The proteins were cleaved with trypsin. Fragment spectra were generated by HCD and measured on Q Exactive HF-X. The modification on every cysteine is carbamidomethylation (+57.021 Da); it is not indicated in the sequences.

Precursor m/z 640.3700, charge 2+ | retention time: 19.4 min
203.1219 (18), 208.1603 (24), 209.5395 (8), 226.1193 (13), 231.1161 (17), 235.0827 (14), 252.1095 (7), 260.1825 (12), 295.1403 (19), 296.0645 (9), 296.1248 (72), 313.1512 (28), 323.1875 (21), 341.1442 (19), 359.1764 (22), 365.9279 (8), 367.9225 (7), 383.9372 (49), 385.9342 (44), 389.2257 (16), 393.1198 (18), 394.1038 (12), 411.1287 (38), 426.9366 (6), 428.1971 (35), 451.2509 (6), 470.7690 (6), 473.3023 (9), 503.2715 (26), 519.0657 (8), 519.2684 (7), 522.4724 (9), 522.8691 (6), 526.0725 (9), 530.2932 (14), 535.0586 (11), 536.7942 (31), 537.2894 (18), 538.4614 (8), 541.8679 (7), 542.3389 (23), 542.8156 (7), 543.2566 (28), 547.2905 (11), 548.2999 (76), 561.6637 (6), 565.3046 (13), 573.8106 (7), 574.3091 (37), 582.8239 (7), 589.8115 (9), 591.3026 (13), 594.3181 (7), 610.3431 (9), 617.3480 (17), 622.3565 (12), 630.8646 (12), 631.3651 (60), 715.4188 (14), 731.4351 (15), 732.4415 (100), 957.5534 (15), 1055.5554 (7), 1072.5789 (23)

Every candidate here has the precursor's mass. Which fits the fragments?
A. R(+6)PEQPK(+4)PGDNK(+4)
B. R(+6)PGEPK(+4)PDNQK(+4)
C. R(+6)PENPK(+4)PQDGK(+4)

(C)

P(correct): 99%
Matched peaks:
732.4415 → b6
548.2999 → y5
631.3651 → parent-H2O++
536.7942 → b9++
503.2715 → b4
208.1603 → y2
1072.5789 → b9
323.1875 → y3
341.1442 → internal PEN
389.2257 → b3
957.5534 → b8
530.2932 → y5-H2O
715.4188 → b6-NH3
565.3046 → b10++
260.1825 → b2
1055.5554 → b9-NH3
470.7690 → b8-NH3++
451.2509 → y4